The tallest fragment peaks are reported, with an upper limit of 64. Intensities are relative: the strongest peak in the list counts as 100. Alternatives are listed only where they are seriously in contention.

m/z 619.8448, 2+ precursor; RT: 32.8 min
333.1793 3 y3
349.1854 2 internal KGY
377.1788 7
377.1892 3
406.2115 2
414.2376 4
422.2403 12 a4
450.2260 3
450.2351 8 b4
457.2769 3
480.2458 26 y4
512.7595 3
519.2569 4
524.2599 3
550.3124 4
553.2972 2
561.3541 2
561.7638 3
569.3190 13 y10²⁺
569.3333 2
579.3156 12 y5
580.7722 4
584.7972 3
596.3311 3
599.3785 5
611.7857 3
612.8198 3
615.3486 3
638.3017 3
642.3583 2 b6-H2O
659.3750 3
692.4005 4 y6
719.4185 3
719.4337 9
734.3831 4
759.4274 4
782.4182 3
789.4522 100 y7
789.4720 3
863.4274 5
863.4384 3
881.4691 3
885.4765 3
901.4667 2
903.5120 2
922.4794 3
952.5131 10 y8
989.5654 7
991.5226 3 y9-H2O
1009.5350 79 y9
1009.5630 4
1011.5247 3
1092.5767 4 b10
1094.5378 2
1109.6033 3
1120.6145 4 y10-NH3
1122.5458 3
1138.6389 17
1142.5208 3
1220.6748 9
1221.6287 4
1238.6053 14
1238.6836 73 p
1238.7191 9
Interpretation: TKGYPIVFGEK
Probability correct: 99%
PTMs: none; Theoretical neutral mass: 1237.6707 Da; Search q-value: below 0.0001; Stretches of unproven order: G9-E10

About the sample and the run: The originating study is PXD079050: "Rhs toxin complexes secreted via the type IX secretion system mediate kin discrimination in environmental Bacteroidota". Source organism: Chryseobacterium nematophagum. Experimental condition: material: culture supernatant (secreted proteins); time: overnight culture; extract: TCA precipitation. Digestion was done with trypsin. The mass spectrometer was timsTOF HT.